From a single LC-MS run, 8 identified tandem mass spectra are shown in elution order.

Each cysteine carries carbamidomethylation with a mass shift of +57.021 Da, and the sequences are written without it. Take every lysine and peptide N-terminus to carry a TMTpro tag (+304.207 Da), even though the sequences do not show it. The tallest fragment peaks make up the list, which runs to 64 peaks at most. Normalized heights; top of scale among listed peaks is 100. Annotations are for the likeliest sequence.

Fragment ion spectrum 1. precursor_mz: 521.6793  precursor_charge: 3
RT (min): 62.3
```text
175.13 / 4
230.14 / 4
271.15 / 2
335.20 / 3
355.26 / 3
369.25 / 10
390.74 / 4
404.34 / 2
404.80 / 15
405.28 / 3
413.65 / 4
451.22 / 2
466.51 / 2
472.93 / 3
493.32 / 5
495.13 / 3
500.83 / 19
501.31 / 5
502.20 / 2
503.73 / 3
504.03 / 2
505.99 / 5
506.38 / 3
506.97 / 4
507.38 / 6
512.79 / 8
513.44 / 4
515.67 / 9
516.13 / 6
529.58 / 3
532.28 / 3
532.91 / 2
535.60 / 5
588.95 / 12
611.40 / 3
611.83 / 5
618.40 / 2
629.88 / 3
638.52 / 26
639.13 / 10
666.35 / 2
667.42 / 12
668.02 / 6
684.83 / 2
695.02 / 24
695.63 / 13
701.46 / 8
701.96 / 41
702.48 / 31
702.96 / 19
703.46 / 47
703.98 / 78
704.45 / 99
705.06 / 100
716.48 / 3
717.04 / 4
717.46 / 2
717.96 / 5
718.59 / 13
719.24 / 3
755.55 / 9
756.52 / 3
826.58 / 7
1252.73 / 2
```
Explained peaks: y1 = 175.13, y7 = 755.55, y8 = 826.58, b4^2 = 504.03, b6^2 = 588.95, b7^2 = 638.52, b8^2 = 695.02, b2^2 or y8-18^2 = 404.80, prec-18^3 = 515.67, y7 13C = 756.52
Peptide matches: {"KAPTGLVLR": 0.99}
Modifications: only the fixed ones
Chemical formula: C59[13C]14H129N15[15N]4O17
Residues whose order the peaks leave open: P3-T4, G5-L6

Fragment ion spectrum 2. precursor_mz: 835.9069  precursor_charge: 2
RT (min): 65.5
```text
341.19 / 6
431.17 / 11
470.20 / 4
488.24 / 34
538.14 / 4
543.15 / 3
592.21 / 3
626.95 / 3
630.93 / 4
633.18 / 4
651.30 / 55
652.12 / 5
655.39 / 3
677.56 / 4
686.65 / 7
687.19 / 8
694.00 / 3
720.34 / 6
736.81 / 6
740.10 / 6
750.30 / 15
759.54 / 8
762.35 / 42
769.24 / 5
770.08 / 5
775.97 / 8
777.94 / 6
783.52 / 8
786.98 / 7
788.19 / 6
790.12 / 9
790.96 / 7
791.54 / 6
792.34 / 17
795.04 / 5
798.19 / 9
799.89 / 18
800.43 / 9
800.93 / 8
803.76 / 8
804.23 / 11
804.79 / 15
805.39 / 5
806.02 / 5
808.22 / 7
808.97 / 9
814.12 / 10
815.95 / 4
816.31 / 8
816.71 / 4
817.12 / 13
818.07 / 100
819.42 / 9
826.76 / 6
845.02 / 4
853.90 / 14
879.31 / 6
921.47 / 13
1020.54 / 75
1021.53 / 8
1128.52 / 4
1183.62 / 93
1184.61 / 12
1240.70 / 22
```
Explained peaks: y4 = 431.17, y5 = 488.24, y6 = 651.30, y7 = 750.30, y8 = 879.31, b5 = 792.34, b6 = 921.47, b7 = 1020.54, b8 = 1183.62, b9 = 1240.70, y5-18 = 470.20, y6-18 = 633.18, y6 13C = 652.12, b7 13C = 1021.53, b8 13C = 1184.61
Peptide matches: {"VSDSVEVYGPDAE": 0.90}
Modifications: only the fixed ones
Chemical formula: C66[13C]7H112N14[15N]2O28
Residues whose order the peaks leave open: V1-V5, P10-E13

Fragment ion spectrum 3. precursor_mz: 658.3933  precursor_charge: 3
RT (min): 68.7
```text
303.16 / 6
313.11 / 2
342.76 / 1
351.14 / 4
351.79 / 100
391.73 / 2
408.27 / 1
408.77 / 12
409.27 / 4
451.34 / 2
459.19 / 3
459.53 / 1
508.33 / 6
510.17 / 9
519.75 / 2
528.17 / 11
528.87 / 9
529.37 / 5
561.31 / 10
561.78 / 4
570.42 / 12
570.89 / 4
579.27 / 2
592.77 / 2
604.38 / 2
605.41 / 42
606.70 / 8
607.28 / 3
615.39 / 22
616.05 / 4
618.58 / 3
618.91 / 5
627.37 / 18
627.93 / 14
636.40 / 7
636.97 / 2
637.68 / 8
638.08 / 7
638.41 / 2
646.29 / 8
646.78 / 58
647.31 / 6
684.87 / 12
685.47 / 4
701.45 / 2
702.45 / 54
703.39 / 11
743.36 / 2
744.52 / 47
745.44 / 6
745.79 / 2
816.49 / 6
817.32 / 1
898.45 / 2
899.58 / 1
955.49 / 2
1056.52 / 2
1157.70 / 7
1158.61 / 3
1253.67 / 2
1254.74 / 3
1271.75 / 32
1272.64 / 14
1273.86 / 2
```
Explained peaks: y1 = 451.34, y2 = 508.33, y3 = 605.41, y4 = 702.45, y4^2 = 351.79, y5 = 816.49, y5^2 = 408.77, y7^2 = 510.17, y10^2 = 615.39, b4 = 744.52, b8 = 1056.52, b8^2 = 528.87, b9 = 1157.70, b9^2 = 579.27, b10 = 1271.75, b10^2 = 636.40, b11^2 = 684.87, b9-18^2 = 570.42, b10-17 = 1254.74, y10-18^2 or y10-17^2 = 606.70, b10-18^2 or b3-18 = 627.37, y4 13C = 703.39, b4 13C = 745.44, y5 13C = 817.32, b9 13C = 1158.61, b10 13C = 1272.64
Peptide matches: {"LLNVPGGTTNPPGK": 0.99}
Modifications: only the fixed ones
Chemical formula: C76[13C]14H151N19[15N]4O25
Residues whose order the peaks leave open: L1-V4, P5-G7

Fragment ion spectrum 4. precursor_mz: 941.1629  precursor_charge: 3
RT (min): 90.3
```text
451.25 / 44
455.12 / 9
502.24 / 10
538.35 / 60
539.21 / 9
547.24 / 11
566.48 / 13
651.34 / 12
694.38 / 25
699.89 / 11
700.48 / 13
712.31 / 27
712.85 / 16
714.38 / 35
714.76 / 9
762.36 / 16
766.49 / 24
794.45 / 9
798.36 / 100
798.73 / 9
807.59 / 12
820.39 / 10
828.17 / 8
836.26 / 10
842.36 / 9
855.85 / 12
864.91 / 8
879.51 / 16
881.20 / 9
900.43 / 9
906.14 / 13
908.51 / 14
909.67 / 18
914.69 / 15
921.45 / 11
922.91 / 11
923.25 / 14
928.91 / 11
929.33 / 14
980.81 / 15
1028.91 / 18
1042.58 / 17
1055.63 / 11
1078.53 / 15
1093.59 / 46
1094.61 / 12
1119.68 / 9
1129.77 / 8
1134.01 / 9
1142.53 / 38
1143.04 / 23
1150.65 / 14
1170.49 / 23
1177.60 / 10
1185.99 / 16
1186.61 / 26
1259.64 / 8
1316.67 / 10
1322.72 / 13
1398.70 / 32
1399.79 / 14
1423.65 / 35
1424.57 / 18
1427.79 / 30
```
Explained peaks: y1 = 451.25, y2 = 538.35, y4 = 766.49, y5 = 879.51, y6 = 1042.58, y7 = 1129.77, y10 = 1398.70, y10^2 = 699.89, y14^2 = 864.91, y15^2 = 921.45, b5 = 762.36, b8 = 1093.59, b9 = 1150.65, b11 = 1322.72, b12 = 1423.65, b12^2 = 712.31, b20^2 = 1142.53, b21^2 = 1185.99, y3 or y9^2 = 651.34, y2 13C = 539.21, b8 13C = 1094.61, y10 13C = 1399.79, b12 13C = 1424.57
Peptide matches: {"AADEAFALGGDTPATSYLDISK": 0.99}
Modifications: only the fixed ones
Chemical formula: C113[13C]14H199N25[15N]4O42
Residues whose order the peaks leave open: A1-A5, F6-A7, G10-D11, P13-T15, D19-I20

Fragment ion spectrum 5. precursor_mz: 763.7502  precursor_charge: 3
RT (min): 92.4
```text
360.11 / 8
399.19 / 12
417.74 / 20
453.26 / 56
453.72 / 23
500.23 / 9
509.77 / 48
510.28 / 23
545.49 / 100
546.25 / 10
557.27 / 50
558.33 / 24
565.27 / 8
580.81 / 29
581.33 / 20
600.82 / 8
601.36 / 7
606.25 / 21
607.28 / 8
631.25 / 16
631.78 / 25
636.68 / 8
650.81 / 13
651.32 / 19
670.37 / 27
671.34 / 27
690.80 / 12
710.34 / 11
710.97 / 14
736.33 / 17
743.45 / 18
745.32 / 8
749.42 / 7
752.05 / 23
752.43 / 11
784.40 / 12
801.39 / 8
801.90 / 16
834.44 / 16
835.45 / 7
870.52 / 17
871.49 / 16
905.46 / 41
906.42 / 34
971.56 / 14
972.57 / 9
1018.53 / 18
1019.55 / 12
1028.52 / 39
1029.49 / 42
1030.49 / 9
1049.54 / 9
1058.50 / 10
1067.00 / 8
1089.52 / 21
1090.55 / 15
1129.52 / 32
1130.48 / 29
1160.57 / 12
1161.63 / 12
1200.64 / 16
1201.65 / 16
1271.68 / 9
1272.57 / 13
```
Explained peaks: y3 = 399.19, y4 = 500.23, y5 = 557.27, y6 = 670.37, y8 = 870.52, y9 = 971.56, y10 = 1028.52, y11 = 1129.52, y11^2 = 565.27, y12 = 1200.64, y12^2 = 600.82, y13 = 1271.68, y13^2 = 636.68, b3 = 606.25, b4^2 = 360.11, b5 = 834.44, b6 = 905.46, b6^2 = 453.26, b7 = 1018.53, b7^2 = 509.77, b8 = 1089.52, b8^2 = 545.49, b9 = 1160.57, b10^2 = 631.78, b12^2 = 710.34, b19^2 = 1058.50, b11-18^2 = 650.81, b14-18^2 = 801.39, y5 13C = 558.33, b3 13C = 607.28, b5 13C = 835.45, y9 13C = 972.57, b7 13C = 1019.55, b8 13C = 1090.55
Peptide matches: {"TEALDALAATGTSLLGTSHR": 0.99}
Modifications: only the fixed ones
Chemical formula: C91[13C]7H166N26[15N]2O34
Residues whose order the peaks leave open: T1-A3, S13-L14, S18-H19

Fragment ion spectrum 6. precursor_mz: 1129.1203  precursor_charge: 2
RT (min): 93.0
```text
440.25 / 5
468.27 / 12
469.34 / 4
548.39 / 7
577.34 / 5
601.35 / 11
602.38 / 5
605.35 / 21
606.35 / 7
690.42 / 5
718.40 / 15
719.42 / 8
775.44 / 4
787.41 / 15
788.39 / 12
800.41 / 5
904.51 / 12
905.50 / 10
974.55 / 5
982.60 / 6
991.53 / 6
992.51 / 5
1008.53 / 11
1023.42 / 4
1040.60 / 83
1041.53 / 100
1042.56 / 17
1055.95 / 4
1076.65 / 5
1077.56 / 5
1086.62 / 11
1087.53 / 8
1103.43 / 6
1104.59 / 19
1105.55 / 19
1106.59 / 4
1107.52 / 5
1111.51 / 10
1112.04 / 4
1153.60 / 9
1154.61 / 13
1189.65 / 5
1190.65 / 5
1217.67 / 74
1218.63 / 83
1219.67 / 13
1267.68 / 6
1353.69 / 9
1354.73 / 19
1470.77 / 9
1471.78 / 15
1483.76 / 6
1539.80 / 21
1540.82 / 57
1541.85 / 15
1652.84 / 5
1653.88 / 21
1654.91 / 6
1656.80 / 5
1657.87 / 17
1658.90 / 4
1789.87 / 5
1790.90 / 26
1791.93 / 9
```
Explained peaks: y5 = 601.35, y6 = 787.41, y9 = 1040.60, y10 = 1153.60, y12 = 1353.69, y14 = 1539.80, y15 = 1652.84, y16 = 1789.87, b1 = 468.27, b2 = 605.35, b3 = 718.40, b4 = 775.44, b5 = 904.51, b6 = 991.53, b7 = 1104.59, b8 = 1217.67, b11 = 1470.77, b12 = 1656.80, b7-18 = 1086.62, a1 = 440.25, a3 = 690.42, a7 = 1076.65, a8 = 1189.65, b1 13C = 469.34, y5 13C = 602.38, b2 13C = 606.35, b3 13C = 719.42, b7-18 13C = 1087.53
Peptide matches: {"YHIGESLIPGVWPTLDR": 0.99}
Modifications: only the fixed ones
Chemical formula: C99[13C]7H162N24[15N]2O28
Residues whose order the peaks leave open: P9-V11, P13-R17

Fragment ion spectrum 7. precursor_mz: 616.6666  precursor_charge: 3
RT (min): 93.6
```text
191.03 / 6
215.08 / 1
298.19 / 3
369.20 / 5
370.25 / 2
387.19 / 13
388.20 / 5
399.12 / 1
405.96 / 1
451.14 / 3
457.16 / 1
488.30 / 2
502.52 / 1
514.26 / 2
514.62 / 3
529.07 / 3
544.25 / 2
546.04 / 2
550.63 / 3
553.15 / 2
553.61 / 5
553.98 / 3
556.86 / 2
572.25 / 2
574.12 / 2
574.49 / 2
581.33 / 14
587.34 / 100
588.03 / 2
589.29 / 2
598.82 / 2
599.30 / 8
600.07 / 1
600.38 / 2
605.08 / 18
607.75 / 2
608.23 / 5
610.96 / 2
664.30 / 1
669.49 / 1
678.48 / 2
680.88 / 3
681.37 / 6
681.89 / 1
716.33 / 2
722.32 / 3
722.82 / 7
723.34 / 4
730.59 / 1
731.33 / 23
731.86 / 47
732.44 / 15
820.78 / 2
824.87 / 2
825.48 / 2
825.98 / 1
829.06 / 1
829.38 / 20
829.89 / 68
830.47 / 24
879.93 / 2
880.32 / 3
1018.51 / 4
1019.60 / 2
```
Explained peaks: y2 = 191.03, y4 = 387.19, b8^2 = 680.88, b9^2 = 731.86, b11^2 = 829.89, b12^2 = 880.32, y4-18 = 369.20
Peptide matches: {"WLIDHDYLTPVTA": 0.90}
Modifications: only the fixed ones
Chemical formula: C81[13C]7H131N17[15N]2O24
Residues whose order the peaks leave open: W1-L8, P10-V11

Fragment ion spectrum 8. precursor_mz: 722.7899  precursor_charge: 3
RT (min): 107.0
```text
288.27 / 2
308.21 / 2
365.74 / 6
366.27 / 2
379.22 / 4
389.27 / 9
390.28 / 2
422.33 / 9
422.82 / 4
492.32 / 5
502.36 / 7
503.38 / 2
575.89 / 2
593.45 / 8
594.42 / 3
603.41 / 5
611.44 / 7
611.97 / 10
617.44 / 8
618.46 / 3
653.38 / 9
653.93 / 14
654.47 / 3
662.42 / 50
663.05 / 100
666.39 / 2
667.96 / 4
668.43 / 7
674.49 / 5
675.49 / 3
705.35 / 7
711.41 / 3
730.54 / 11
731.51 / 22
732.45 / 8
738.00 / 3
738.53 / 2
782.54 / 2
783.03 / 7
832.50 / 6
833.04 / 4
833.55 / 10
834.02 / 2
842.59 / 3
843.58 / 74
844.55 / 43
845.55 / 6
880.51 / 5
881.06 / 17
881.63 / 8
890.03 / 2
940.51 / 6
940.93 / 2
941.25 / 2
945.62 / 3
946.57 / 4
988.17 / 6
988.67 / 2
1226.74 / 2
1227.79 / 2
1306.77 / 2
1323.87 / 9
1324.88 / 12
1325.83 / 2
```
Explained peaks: y2 = 288.27, y3 = 389.27, y4 = 502.36, y5 = 603.41, y6 = 674.49, y7 = 731.51, y8 = 832.50, y9 = 945.62, y12 = 1226.74, y13 = 1323.87, y13^2 = 662.42, b3 = 617.44, b4 = 730.54, b5 = 843.58, b5^2 = 422.33, b9^2 = 611.44, b10^2 = 667.96, b13^2 = 782.54, b14^2 = 833.04, y13-18^2 = 653.38, b12-18^2 = 738.00, y3 13C = 390.28, y4 13C = 503.38, b3 13C = 618.46, y6 13C = 675.49, y7 13C = 732.45, b5 13C = 844.55, y12 13C = 1227.79
Peptide matches: {"VNVIIPPLALTGATLTIR": 0.99}
Modifications: only the fixed ones
Chemical formula: C94[13C]7H177N23[15N]2O26
Residues whose order the peaks leave open: V1-V3, P7-A9, I17-R18

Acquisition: The material is from Streptomyces formicae. Sample conditions: material: whole-cell biomass; medium: SFM agar; time: 5 days growth. The protein sample was treated with trypsin for digestion. Fragmentation by CID; spectra measured on Orbitrap Eclipse. Fragments were measured at unit resolution, so match them within 0.5 m/z.